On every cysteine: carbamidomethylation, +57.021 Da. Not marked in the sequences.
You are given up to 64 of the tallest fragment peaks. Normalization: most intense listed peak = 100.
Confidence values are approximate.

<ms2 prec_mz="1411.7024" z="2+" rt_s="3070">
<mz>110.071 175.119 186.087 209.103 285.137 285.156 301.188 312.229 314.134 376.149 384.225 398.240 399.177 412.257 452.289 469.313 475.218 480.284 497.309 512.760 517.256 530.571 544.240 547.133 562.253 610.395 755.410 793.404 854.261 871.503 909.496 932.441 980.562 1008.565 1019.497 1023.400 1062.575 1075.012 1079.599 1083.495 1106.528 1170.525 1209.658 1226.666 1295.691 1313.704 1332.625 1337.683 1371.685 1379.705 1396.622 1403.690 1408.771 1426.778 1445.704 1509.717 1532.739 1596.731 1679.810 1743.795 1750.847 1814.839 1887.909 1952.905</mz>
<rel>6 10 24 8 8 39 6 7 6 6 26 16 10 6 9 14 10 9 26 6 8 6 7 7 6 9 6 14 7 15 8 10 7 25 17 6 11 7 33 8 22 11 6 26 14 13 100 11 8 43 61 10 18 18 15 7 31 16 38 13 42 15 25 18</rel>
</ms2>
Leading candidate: GQVVLLNFHAFSLPESPEYIM(+15.99)QMR (60%); GQVVLLNFHAFSLPESPEYIMQM(+15.99)R (35%)
Too few site-determining ions to place the modification firmly.
Precursor neutral mass: 2821.390 Da
Fragment matches for the leading candidate: 175.12 [y1], 1083.50 [y8], 1170.53 [y9], 1396.62 [y11], 1509.72 [y12], 1596.73 [y13], 1743.80 [y14], 1814.84 [y15], 186.09 [b2], 285.16 [b3], 384.23 [b4], 497.31 [b5], 610.40 [b6], 871.50 [b8], 1008.57 [b9], 1079.60 [b10], 1226.67 [b11], 1313.70 [b12], 1426.78 [b13], 517.26 [y4-CH4SO], 793.40 [y6-CH4SO], 1019.50 [y8-CH4SO], 1106.53 [y9-CH4SO], 1332.63 [y11-CH4SO], 1445.70 [y12-CH4SO], 1532.74 [y13-CH4SO], 1679.81 [y14-CH4SO], 1750.85 [y15-CH4SO], 1887.91 [y16-CH4SO], 480.28 [b5-NH3], 1062.58 [b10-NH3], 1209.66 [b11-NH3], 1295.69 [b12-H2O], 1408.77 [b13-H2O], 469.31 [a5], 980.56 [a9], 1379.71 [precursor-CH4SO²⁺], 209.10 [int(HA)], 285.14 [int(FH)], 312.23 [int(VVL)], 314.13 [int(PES)], 399.18 [int(NFH)], 110.07 [immonium H]

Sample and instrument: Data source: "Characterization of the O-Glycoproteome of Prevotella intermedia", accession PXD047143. Sample origin: Prevotella intermedia ATCC 25611 = DSM 20706. Recorded for this sample: strain: ATCC 25611. Enzyme: trypsin. Which instrument? Orbitrap Fusion Lumos.